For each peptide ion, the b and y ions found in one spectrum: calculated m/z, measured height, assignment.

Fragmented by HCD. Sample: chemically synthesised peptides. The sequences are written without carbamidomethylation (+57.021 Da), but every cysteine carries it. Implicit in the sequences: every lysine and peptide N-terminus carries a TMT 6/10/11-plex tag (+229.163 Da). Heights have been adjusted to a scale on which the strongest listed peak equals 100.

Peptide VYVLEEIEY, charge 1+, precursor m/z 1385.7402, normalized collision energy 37
329.24	58	b1
492.30	100	b2
591.37	71	b3
704.45	34	b4
833.50	42	b5
962.54	27	b6
1075.62	3	b7
1204.67	1	b8

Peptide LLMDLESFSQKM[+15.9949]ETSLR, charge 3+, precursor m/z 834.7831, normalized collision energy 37
175.12	63	y1
288.20	10	y2
343.25	91	b1
375.24	15	y3
456.34	49	b2
476.28	37	y4
587.38	19	b3
605.33	10	y5
662.86	4	y9++
702.41	100	b4
779.91	4	y11++
815.49	29	b5
875.99	19	b11++
900.97	9	y13++
944.53	29	b6
1031.56	13	b7
1265.66	4	b9

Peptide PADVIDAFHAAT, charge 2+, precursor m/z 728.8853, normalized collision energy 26
399.20	10	y4
513.29	7	b3
546.27	2	y5
598.32	75	b9++
612.36	2	b4
617.30	6	y6
633.84	100	b10++
669.36	94	b11++
725.44	4	b5
732.33	1	y7
840.47	17	b6
911.50	15	b7
944.48	3	y9
1058.57	48	b8
1195.63	2	b9

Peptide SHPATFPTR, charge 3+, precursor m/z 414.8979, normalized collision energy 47
175.12	70	y1
227.63	8	b2++
276.17	11	y2
317.20	100	b1
373.22	30	y3
454.26	94	b2
520.29	11	y4
621.34	16	y5
622.35	7	b4
692.37	14	y6

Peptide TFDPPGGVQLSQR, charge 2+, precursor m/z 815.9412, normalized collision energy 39
175.12	11	y1
303.18	3	y2
331.22	24	b1
390.21	4	y3
471.26	2	y9++
478.29	12	b2
503.29	3	y4
519.79	3	y10++
593.31	100	b3
631.35	3	y5
690.37	3	b4
787.44	2	y7
844.46	7	y8
901.46	5	b7
941.52	8	y9
1000.53	2	b8
1038.57	84	y10
1128.59	1	b9